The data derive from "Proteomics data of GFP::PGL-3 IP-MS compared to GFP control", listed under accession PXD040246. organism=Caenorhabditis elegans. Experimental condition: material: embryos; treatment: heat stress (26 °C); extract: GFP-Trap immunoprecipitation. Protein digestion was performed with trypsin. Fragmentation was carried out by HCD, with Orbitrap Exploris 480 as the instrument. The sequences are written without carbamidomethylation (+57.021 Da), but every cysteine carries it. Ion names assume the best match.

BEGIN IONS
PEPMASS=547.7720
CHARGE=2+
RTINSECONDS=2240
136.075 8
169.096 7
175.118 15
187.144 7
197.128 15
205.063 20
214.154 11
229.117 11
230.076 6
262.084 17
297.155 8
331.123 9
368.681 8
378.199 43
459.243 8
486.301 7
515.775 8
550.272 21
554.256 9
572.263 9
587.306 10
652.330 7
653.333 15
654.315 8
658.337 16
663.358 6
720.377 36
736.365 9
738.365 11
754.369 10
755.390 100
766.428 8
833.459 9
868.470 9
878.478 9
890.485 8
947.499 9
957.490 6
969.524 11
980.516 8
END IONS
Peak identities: 205.063 -> b2, 262.084 -> b3, 515.775 -> precursor-CH4SO^2, 550.272 -> y4, 663.358 -> y5, 720.377 -> y6, 833.459 -> y7, 890.485 -> y8, 947.499 -> y9
Hits:
1) M(+15.99)GGLGLFNRN: 99%
Modifications: oxidation on M1
Molecular formula: C46H75N15O14S
Precursor mass error: -4.0 ppm
Share of listed intensity explained: 24%
Bond coverage: 6 of 9
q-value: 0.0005
Protein match: Septin (unc-59, Q9U334)
Position in protein: 450-459
Protein's organism: Caenorhabditis elegans
Residues whose order the peaks leave open: F7-N10